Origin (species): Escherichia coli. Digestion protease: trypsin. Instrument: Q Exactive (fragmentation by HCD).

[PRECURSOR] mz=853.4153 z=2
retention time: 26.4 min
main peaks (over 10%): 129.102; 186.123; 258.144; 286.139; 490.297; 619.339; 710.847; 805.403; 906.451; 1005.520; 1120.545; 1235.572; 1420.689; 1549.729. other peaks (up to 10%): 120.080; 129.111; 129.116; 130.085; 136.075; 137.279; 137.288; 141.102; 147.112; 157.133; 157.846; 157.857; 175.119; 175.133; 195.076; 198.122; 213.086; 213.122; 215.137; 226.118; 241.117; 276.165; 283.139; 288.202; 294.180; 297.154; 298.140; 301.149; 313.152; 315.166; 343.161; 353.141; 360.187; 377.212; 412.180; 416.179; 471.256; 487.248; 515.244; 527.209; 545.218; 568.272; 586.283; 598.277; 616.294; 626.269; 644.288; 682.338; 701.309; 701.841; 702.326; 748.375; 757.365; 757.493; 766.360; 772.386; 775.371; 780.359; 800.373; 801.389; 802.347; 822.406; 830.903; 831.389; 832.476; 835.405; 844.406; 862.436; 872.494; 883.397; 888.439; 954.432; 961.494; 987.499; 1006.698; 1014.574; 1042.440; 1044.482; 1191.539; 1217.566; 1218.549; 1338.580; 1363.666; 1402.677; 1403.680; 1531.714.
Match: [+57.0215]-VEGKDDVTGEELTTR
Assignment confidence: moderate
Close rivals: none
Precursor neutral mass: 1704.816 Da
Assignments: 129.102 = a1+ | 175.119 = y1+ | 186.123 = GK internal | 215.137 = LT internal | 258.144 = a2+ | 276.165 = y2+ | 286.139 = b2+ | 301.149 = GKD internal | 315.166 = a3+ | 343.161 = b3+ | 360.187 = y3-NH3+ | 377.212 = y3+ | 416.179 = GKDD internal | 471.256 = b4+ | 490.297 = y4+ | 568.272 = b5-H2O+ | 586.283 = b5+ | 619.339 = y5+ | 682.338 = y12++ | 701.309 = b6+ | 701.841 = y13-H2O++ | 710.847 = y13++ | 748.375 = y6+ | 766.360 = b14++ | 772.386 = a7+ | 775.371 = y14++ | 800.373 = b7+ | 805.403 = y7+ | 844.406 = precursor-H2O++ | 888.439 = y8-H2O+ | 906.451 = y8+ | 1005.520 = y9+ | 1120.545 = y10+ | 1217.566 = y11-H2O+ | 1218.549 = y11-NH3+ | 1235.572 = y11+ | 1363.666 = y12+ | 1402.677 = y13-H2O+ | 1403.680 = y13-H2O+ 13C | 1420.689 = y13+ | 1531.714 = b14+ | 1549.729 = y14+